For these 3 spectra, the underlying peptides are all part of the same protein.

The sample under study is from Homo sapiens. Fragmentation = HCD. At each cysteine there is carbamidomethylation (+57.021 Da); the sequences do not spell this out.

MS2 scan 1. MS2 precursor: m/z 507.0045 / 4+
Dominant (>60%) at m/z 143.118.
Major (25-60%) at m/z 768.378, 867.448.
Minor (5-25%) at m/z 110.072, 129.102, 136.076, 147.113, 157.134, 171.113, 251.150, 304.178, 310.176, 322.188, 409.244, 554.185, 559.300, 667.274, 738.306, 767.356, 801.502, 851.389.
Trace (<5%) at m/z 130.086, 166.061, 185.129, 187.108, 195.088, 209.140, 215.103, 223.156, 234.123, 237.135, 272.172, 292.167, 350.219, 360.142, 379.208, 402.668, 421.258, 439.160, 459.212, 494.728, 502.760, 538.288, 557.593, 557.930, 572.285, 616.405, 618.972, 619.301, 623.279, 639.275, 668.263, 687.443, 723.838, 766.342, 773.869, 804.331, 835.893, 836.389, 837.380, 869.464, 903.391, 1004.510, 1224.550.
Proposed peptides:
#1 AVAIHGEDDLHVTEEVYK: near certain
Fragment assignments: y(1) = 147.11 | y(2) = 310.18 | y(3) = 409.24 | y(4) = 538.29 | y(6) = 768.38 | y(7) = 867.45 | y(8) = 1004.51 | y(8)^2+ = 502.76 | y(9)^2+ = 559.30 | y(13)^2+ = 767.36 | y(14)^2+ = 835.89 | y(14)^3+ = 557.59 | y(16)^3+ = 618.97 | b(2) = 171.11 | y(1)-18 = 129.10 | y(1)-17 = 130.09 | y(2)-18 = 292.17 | a(2) = 143.12 | int(AI-28) = 157.13 | int(AI) = 185.13 | int(HG) = 195.09 | int(HV-28) = 209.14 | int(IH-28) = 223.16 | int(HV) = 237.14 | int(IH) = 251.15 | int(AIH) = 322.19 | int(LHV) = 350.22 | int(TEE) = 360.14 | int(AIHG) = 379.21 | int(VAIH) = 421.26 | int(HGED) = 439.16 | int(VTEE) = 459.21 | imm. H = 110.07 | imm. Y = 136.08 | y(14)^3+ isotope = 557.93 | y(14)^2+ isotope = 836.39

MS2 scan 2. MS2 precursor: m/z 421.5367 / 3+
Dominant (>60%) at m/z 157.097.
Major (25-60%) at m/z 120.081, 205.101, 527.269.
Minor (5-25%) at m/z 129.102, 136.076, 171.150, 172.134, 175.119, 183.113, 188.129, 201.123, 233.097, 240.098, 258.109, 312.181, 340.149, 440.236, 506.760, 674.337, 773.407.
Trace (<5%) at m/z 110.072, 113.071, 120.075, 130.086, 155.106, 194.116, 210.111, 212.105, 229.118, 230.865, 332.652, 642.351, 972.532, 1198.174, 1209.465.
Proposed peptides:
#1 TMQEVFSQHR: near certain
Fragment assignments: y(1) = 175.12 | y(2) = 312.18 | y(3) = 440.24 | y(4) = 527.27 | y(5) = 674.34 | y(6) = 773.41 | b(2) = 233.10 | a(2) = 205.10 | int(EV-28) = 201.12 | int(EV) = 229.12 | int(QE-18) = 240.10 | int(QE) = 258.11 | imm. H = 110.07 | imm. F = 120.08

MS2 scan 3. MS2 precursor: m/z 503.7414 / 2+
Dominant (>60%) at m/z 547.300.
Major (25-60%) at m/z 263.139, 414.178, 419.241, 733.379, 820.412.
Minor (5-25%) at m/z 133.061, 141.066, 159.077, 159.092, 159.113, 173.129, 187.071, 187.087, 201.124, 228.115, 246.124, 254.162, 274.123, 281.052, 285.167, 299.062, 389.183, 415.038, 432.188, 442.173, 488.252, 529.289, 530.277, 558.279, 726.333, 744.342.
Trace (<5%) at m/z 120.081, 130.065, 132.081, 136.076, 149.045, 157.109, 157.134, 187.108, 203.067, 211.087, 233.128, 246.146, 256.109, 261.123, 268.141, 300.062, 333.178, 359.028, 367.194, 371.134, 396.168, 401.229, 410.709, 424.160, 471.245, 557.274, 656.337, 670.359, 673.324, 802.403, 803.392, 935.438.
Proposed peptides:
#1 ADSWQRPF: near certain
Fragment assignments: y(2) = 263.14 | y(3) = 419.24 | y(4) = 547.30 | y(5) = 733.38 | y(5)^2+ = 367.19 | y(6) = 820.41 | y(6)^2+ = 410.71 | y(7) = 935.44 | b(2) = 187.07 | b(6) = 744.34 | y(3)-18 = 401.23 | y(4)-18 = 529.29 | y(4)-17 = 530.28 | y(6)-18 = 802.40 | y(6)-17 = 803.39 | b(4)-18 = 442.17 | b(6)-18 = 726.33 | a(2) = 159.08 | int(DS) = 203.07 | int(RP) = 254.16 | int(QR) = 285.17 | int(WQR) = 471.25 | int(SWQR) = 558.28 | imm. F = 120.08 | imm. W = 159.09

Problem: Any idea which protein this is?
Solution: Paladin (PALD1, Q9ULE6).

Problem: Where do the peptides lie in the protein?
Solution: AVAIHGEDDLHVTEEVYK (238-255), TMQEVFSQHR (605-614), ADSWQRPF (793-800).

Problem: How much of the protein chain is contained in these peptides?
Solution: Of 856 residues, they cover 36 (4%).